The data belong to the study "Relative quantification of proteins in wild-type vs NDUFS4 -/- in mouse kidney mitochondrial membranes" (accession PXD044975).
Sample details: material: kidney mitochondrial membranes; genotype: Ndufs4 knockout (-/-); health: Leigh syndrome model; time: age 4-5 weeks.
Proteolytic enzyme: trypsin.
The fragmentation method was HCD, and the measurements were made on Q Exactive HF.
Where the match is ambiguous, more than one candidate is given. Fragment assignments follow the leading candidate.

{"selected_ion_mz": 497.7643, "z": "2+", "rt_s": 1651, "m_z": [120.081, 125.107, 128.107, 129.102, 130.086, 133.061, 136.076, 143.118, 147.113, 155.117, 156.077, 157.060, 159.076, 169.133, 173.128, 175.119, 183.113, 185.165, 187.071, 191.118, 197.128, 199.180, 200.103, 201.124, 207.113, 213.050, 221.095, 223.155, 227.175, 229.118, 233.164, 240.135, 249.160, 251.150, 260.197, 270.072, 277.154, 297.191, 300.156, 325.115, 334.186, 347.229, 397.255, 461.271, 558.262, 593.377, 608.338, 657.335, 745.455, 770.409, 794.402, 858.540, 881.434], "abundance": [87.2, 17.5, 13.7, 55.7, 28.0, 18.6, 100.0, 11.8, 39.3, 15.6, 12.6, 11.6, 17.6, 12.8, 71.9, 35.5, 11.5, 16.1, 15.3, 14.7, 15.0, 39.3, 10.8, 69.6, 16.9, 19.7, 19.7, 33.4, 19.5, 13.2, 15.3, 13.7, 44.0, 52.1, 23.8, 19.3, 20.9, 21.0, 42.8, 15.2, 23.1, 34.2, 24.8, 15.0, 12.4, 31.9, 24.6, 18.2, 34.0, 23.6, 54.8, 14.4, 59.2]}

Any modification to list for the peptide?
The answer is no.

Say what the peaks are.
y1	147.113
y2	260.197
y3	347.229
y4	461.271
y5	608.338
y7	794.402
y8	881.434
b2	201.124
y1-18	129.102
y1-17	130.086
b2-18	183.113
b3-18	240.135
a2	173.128
imm. F	120.081

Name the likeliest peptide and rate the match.
LSGEFNSLK
Assignment confidence: secure

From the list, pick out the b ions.
b2.

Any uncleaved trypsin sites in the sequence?
Count: 0.

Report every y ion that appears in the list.
y1, y2, y3, y4, y5, y7 and y8.